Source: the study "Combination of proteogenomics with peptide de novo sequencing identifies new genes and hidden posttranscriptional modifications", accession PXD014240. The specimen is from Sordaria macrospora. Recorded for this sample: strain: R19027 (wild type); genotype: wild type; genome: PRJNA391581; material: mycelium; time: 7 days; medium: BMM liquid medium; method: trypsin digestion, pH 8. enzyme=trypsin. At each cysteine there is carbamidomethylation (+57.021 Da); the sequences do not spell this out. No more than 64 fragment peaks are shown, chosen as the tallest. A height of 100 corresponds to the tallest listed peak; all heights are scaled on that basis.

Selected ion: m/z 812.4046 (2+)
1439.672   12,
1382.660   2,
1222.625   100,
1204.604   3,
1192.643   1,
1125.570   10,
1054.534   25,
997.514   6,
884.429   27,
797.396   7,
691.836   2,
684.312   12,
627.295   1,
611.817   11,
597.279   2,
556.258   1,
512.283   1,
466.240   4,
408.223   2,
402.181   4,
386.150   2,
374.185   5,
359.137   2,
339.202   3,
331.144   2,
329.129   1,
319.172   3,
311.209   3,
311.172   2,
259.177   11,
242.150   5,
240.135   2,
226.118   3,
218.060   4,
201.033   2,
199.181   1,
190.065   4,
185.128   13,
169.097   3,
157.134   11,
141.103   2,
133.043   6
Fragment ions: 133.043 C(cam) immonium | 141.103 PA-CO internal | 157.134 a2 | 169.097 PA internal | 185.128 b2 | 190.065 GC-CO internal | 218.060 GC internal | 226.118 PAG internal | 242.150 b3 | 319.172 y3 | 329.129 CPA internal | 331.144 IGC internal | 339.202 PAGL internal | 374.185 a4 | 386.150 GCPA internal | 402.181 b4 | 466.240 y4 | 597.279 y5 | 611.817 y12^2 | 627.295 b7 | 684.312 y6 | 691.836 y13^2 | 797.396 y7 | 884.429 y8 | 997.514 y9 | 1054.534 y10 | 1125.570 y11 | 1204.604 y12-H2O | 1222.625 y12 | 1382.660 y13 | 1439.672 y14
Putative peptide: AIGCPAGLSISMFSGR - very strong, 99%
Modified residues: only the fixed ones
Elemental formula: C69H114N20O21S2
Error: +2.3 ppm
Source protein: alanine--glyoxylate transaminase (SMACR_02504, A0A8S8ZFM6)
Residues: 261-276